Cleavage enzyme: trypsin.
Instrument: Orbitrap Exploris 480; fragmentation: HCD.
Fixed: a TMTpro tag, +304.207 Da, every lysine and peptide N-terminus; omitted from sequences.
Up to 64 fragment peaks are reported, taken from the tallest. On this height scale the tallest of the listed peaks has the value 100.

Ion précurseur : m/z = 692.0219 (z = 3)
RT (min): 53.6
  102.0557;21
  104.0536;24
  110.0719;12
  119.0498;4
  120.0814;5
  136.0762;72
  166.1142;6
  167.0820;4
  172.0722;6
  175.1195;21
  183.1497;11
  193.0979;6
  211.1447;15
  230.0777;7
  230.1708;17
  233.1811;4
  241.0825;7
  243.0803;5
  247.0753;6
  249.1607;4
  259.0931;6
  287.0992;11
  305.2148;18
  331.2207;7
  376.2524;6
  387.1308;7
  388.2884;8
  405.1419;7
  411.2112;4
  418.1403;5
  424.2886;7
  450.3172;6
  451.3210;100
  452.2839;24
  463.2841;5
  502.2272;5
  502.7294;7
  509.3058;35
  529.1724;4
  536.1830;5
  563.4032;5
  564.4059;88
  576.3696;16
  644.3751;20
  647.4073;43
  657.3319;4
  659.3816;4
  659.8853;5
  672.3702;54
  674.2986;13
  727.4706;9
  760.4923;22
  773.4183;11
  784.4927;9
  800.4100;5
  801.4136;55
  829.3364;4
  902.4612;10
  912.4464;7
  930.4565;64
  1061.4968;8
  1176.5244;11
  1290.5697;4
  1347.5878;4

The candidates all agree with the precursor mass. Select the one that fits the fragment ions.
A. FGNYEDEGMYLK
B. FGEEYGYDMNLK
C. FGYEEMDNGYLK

Pick C, FGYEEMDNGYLK. The b and y ion matches total 6 for A, 5 for B and 13 for C.

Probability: 99%
Assignments: 451.32 = y1; 564.41 = y2; 136.08 = immonium Y; 930.46 = b5; 801.41 = b4; 672.37 = b3; 509.31 = b2; 104.05 = immonium M; 452.28 = b1; 102.06 = immonium E; 644.38 = a3; 305.21 = whole tag; 1176.52 = b7; 287.10 = DNG internal; 773.42 = a4; 902.46 = a5; 784.49 = y4; 727.47 = y3; 1061.50 = b6; 241.08 = EE-18 internal; 424.29 = a1; 912.45 = b5-18; 230.08 = DN internal; 259.09 = EE internal; 172.07 = NG internal; 247.08 = MD internal; 120.08 = immonium F; 418.14 = MDNG internal; 1347.59 = b9; 1290.57 = b8